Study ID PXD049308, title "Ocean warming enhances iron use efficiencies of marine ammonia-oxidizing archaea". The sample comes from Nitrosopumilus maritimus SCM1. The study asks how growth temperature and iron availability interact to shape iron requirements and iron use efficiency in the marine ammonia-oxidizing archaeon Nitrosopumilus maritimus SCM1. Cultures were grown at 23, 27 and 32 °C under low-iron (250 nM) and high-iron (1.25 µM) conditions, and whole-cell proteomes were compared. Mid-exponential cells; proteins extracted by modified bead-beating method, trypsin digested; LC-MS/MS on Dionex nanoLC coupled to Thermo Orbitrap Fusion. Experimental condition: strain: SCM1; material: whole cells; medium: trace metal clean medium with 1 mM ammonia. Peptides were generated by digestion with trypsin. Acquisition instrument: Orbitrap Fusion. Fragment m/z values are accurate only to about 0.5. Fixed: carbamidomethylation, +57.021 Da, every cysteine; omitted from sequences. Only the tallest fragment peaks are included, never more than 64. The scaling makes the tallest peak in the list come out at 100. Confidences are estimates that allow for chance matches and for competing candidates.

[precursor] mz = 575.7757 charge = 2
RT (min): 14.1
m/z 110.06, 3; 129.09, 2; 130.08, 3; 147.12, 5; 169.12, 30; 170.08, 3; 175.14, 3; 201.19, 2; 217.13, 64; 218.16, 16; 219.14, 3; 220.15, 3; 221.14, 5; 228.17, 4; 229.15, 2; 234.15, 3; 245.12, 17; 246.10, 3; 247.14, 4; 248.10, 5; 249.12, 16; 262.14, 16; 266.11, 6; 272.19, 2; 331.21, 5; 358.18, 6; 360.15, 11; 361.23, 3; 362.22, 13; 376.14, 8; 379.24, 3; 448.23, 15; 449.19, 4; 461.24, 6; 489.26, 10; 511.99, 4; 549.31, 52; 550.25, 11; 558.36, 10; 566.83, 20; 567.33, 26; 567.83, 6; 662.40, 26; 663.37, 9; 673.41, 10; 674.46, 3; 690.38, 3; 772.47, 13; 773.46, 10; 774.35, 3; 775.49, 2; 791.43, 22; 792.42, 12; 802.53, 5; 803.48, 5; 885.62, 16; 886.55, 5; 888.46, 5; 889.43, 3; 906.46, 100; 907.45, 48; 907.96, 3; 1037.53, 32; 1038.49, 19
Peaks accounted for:
- y1, 175.14
- y2, 262.14
- y4, 448.23
- y5, 549.31
- y6, 662.40
- y7, 791.43
- y8, 906.46
- y9, 1037.53
- b2, 245.12
- b3, 360.15
- b4, 489.26
- y8-18, 888.46
- b2-17, 228.17
- a2, 217.13
- a4, 461.24
- parent-18(2+), 566.83
- b3 13C, 361.23
- y4 13C, 449.19
- y5 13C, 550.25
- y6 13C, 663.37
- y7 13C, 792.42
- y8 13C, 907.45
- y9 13C, 1038.49
Match: IMDEITGESR
Estimated probability: 99%
Modified residues: none | Backbone bonds with an ion: 8 of 9 | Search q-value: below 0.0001 | Protein: RNA-binding protein (Nmar_1382, A9A2N9) | Organism: Nitrosopumilus maritimus | Stretches of unproven order: G7-E8